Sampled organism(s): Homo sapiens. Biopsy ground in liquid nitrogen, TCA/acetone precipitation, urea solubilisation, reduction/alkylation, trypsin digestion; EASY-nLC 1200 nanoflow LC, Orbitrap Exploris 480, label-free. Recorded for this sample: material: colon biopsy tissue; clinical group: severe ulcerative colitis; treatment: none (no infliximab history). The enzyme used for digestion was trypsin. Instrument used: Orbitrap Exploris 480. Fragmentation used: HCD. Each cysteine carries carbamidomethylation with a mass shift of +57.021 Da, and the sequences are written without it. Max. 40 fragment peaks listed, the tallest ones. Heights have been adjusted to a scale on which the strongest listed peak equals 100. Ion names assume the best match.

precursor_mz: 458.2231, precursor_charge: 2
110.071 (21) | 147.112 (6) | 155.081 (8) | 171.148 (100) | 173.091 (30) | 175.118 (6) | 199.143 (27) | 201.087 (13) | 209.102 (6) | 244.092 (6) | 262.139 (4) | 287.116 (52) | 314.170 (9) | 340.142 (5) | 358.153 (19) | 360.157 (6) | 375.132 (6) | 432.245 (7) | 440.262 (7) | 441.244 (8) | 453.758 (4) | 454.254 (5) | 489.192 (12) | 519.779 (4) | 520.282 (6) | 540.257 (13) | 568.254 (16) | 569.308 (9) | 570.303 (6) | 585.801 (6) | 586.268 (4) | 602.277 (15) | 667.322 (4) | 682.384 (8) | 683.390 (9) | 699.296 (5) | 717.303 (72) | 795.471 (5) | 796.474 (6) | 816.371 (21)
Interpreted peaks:
- 110.071: imm. H
- 171.148: a2
- 199.143: b2
- 209.102: AH internal
- 287.116: y2
- 314.170: b3
- 340.142: y3-H2O
- 358.153: y3
- 360.157: DLM internal
- 489.192: y4
- 602.277: y5
- 699.296: y6-H2O
- 717.303: y6
- 816.371: y7
Sequence: VVDLMAHM
Est. probability: 99%
Competing matches: none in contention
Mods: none; Formula: C39H66N10O11S2; Intensity explained: 64%